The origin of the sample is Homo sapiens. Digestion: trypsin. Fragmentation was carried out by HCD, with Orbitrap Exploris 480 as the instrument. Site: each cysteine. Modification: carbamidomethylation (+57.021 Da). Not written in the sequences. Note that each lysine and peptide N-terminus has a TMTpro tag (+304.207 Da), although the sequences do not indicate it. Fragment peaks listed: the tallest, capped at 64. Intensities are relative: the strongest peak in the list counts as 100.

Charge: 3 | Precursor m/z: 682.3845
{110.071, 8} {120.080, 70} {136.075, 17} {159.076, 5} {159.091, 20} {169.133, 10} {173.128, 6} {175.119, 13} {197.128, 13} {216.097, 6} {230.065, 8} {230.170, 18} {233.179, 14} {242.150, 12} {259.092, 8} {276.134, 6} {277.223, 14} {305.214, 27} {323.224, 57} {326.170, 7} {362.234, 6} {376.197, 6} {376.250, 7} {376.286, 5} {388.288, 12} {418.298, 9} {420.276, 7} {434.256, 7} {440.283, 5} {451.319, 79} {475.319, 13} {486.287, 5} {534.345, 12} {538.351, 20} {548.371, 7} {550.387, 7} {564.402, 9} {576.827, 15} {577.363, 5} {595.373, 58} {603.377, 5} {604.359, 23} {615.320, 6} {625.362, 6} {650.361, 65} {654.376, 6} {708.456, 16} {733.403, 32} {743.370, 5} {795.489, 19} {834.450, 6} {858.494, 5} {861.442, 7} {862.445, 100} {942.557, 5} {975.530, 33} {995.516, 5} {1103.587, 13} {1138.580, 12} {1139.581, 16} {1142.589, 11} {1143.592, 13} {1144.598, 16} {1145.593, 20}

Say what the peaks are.
451.32 y1, 538.35 y2, 595.37 y3, 708.46 y4, 795.49 y5, 942.56 y6, 362.23 b1, 475.32 b2, 604.36 b3, 733.40 b4, 862.45 b5, 975.53 b6, 1103.59 b7, 577.36 y3-H2O, 834.45 a5, 242.15 LQ internal, 259.09 EE internal, 276.13 QF internal, 120.08 immonium F, 305.21 whole tag

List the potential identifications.
GLEEELQFSLGSK
Estimated confidence: 0.99
Lower-ranked matches: none

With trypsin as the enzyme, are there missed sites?
No site was missed.

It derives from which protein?
Complement C4-A (C4A, P0C0L4), residues 1353 to 1365; it is shared, with other genes numbering 1.

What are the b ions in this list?
b1, b2, b3, b4, b5, b6 and b7.